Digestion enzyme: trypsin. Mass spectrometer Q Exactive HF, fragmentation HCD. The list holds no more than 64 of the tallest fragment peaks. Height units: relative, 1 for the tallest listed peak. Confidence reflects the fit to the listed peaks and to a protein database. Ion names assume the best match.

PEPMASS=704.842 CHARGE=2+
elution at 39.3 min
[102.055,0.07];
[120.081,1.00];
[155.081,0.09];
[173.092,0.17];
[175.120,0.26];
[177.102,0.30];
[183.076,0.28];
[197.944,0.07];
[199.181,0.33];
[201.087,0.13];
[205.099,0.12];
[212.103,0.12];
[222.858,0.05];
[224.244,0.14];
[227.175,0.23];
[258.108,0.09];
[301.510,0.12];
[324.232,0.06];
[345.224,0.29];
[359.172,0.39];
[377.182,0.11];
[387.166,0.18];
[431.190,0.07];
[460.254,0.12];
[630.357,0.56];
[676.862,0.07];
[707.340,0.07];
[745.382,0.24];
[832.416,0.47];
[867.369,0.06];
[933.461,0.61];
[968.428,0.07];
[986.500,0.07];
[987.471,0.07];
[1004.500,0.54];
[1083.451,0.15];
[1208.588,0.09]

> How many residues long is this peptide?
14 residues in total.

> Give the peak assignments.
175.120 y1 +R, 345.224 y3 +AV, 460.254 y4 +D, 630.357 y6 +GL, 745.382 y7 +D, 832.416 y8 +S, 933.461 y9 +T, 1004.500 y10 +A, 1208.588 y12 +GF, 201.087 b2 +EA, 258.108 b3 +G, 986.500 y10-H2O, 987.471 y10-NH3, 183.076 b2-H2O, 387.166 b4-H2O, 102.055 a1, 173.092 a2, 177.102 GF-CO internal, 205.099 GF internal, 377.182 GFAT internal, 120.081 F immonium

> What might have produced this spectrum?
EAGFATSDGLDAVR (confident, 99%)

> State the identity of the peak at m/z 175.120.
m/z 175.120 corresponds to y1, i.e. the last residue (R), charge 1+.

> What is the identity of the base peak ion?
m/z 120.081 is identified as F immonium, representing the immonium ion of phenylalanine.

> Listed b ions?
b2 and b3.

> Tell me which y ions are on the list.
y1, y3, y4, y6, y7, y8, y9, y10 and y12.